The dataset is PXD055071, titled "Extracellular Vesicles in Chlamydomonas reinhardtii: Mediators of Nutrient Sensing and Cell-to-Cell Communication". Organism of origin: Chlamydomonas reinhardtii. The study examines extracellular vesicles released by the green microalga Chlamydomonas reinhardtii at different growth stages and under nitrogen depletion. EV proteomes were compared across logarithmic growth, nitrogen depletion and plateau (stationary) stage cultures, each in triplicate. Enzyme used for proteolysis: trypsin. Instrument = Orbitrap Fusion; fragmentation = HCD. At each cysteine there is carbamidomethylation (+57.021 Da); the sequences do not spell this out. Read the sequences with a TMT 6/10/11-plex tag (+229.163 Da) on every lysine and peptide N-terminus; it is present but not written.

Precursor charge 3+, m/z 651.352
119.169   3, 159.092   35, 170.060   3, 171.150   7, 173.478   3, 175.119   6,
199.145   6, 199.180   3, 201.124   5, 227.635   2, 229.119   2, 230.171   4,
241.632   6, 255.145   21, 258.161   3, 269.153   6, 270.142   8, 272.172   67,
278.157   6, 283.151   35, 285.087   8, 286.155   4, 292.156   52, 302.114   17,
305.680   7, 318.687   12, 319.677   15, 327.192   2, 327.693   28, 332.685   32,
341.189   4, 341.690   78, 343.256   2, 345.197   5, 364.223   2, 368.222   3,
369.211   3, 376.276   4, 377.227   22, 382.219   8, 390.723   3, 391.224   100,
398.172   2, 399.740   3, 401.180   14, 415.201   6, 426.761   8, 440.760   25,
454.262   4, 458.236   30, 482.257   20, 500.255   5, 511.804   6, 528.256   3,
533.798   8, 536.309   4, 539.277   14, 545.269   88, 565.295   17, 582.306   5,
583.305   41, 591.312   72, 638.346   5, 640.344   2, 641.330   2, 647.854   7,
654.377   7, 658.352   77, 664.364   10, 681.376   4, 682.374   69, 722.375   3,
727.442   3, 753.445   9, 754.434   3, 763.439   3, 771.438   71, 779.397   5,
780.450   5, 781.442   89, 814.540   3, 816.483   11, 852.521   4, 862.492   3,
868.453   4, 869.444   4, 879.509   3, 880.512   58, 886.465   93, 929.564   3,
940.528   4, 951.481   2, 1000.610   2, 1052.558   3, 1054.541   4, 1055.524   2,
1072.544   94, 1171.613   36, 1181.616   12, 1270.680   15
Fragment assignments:
y1 +R 175.12
y2 +P 272.17
y4 +GE 458.24
y5 +S 545.27
y6 +L 658.35
y7 +L 771.44
y8 +D 886.47
y9 +W 1072.54
y10 +V 1171.61
y11 +V 1270.68
b1 +D 345.20
b2 +H 482.26
b2²⁺ 241.63
b3 +T 583.31
b3²⁺ 292.16
b4 +V 682.37
b4²⁺ 341.69
b5 +V 781.44
b5²⁺ 391.22
b6 +V 880.51
b6²⁺ 440.76
b7²⁺ +W 533.80
b8 +D 1181.62
b8²⁺ 591.31
b9²⁺ +L 647.85
y2-NH3 255.15
y6-H2O 640.34
y6-NH3 641.33
y8-H2O 868.45
y8-NH3 869.44
y9-H2O 1054.54
y9-NH3 1055.52
b3-H2O 565.30
b3-H2O²⁺ 283.15
b4-H2O 664.36
b4-H2O²⁺ 332.69
b5-H2O²⁺ 382.22
b6-H2O 862.49
b8-H2O²⁺ 582.31
a2 454.26
a4 654.38
a5 753.45
a6 852.52
int VV-CO 171.15
int VV 199.15
int TV 201.12
int DL 229.12
int VW-CO 258.16
int VW 286.16
int WD 302.11
int VWD 401.18
int WDL 415.20
immonium W 159.09
tag ion 230.17
Interpretation: DHTVVVWDLLSGEPR, probability 99%
Chemical formula: C85[13C]4H139N22[15N]O26 | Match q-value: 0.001 | Protein: Ion transport domain-containing protein (CHLRE_10g434600v5, A0A2K3DA34) | Protein positions: 204-218 | Species: Chlamydomonas reinhardtii